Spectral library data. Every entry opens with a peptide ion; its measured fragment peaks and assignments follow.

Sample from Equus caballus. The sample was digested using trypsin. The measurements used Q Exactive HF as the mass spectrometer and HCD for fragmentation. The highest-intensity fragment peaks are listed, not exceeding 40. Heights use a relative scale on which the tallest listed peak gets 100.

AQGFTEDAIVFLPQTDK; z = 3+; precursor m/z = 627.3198
{183.077, 7%} = b2-NH3
{200.103, 11%} = b2
{215.139, 5%}
{219.149, 8%} = int(VF-CO)
{226.119, 14%} = int(PQ)
{228.148, 5%}
{228.181, 12%}
{233.165, 8%}
{247.144, 9%} = int(VF)
{257.125, 4%} = b3
{294.652, 7%} = y5++
{300.155, 4%} = int(DAI)
{327.168, 8%} = int(PQT)
{346.127, 5%} = int(TED)
{363.188, 17%} = y3
{417.169, 5%}
{442.194, 12%} = int(PQTD)
{474.218, 4%} = y4-NH3
{491.248, 4%} = y4
{527.357, 5%}
{553.264, 4%}
{570.287, 8%} = y5-H2O
{588.299, 100%} = y5
{701.383, 18%} = y6
{732.298, 5%}
{734.329, 3%}
{749.310, 8%} = b7
{802.333, 7%} = b8-H2O
{803.337, 9%}
{820.346, 13%} = b8
{821.350, 13%} = b8 isotope
{842.475, 7%}
{848.451, 28%} = y7
{849.455, 33%}
{916.419, 4%}
{933.432, 8%} = b9
{934.435, 10%}
{947.520, 13%} = y8
{948.524, 21%}
{1033.506, 4%}
Match confidence: confident, 99%

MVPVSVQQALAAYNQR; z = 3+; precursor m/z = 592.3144
{158.100, 22%}
{169.134, 16%} = int(VP-CO)
{175.118, 8%} = y1
{186.089, 7%}
{197.129, 8%} = int(VP)
{203.122, 66%} = a2
{228.154, 24%}
{228.187, 13%}
{231.117, 30%} = b2
{260.198, 14%}
{266.150, 10%} = int(PVS-H2O)
{284.161, 13%} = int(PVS)
{305.161, 17%}
{315.167, 11%} = int(SVQ)
{320.175, 21%}
{333.156, 25%}
{335.134, 7%}
{355.070, 16%}
{355.695, 29%}
{365.220, 12%}
{383.231, 8%} = int(VPVS)
{407.265, 9%}
{417.220, 19%} = y3
{418.245, 21%}
{446.167, 7%}
{446.241, 10%}
{511.285, 18%} = int(PVSVQ)
{514.264, 8%} = b5
{575.243, 7%}
{580.284, 40%} = y4
{639.346, 22%} = int(PVSVQQ)
{651.322, 65%} = y5
{710.383, 30%}
{722.358, 100%} = y6
{772.912, 8%} = y14++
{835.440, 52%} = y7
{906.481, 26%} = y8
{1034.531, 13%} = y9
{1162.578, 9%}
{1348.701, 9%} = y12
Match confidence: confident, 99%

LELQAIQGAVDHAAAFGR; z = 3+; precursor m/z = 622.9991
{157.134, 11%}
{175.120, 10%} = y1
{200.105, 10%} = int(QA)
{215.139, 84%} = a2
{225.124, 14%} = b2-H2O
{228.155, 24%}
{228.187, 14%}
{232.112, 10%}
{232.141, 10%} = y2
{242.150, 48%} = int(LQ)
{243.134, 100%} = b2
{249.124, 10%}
{313.187, 40%} = int(LQA)
{353.183, 11%}
{356.220, 13%} = b3
{379.204, 11%} = y3
{424.222, 10%}
{442.232, 9%} = int(ELQA)
{450.246, 12%} = y4
{498.593, 15%}
{521.284, 20%} = y5
{536.270, 33%} = y11++
{591.294, 19%} = y12-H2O++
{591.787, 56%} = y12-NH3++
{592.306, 39%}
{600.299, 42%} = y12++
{656.843, 47%} = y13++
{692.360, 58%} = y14++
{729.377, 32%} = y7
{742.409, 19%}
{747.385, 13%} = y15-H2O++
{747.879, 28%} = y15-NH3++
{756.394, 12%} = y15++
{812.937, 12%} = y16++
{844.407, 35%} = y8
{943.472, 22%} = y9
{1014.511, 12%} = y10
{1071.533, 53%} = y11
{1182.563, 9%} = y12-NH3
{1199.589, 29%} = y12
Match confidence: confident, 99%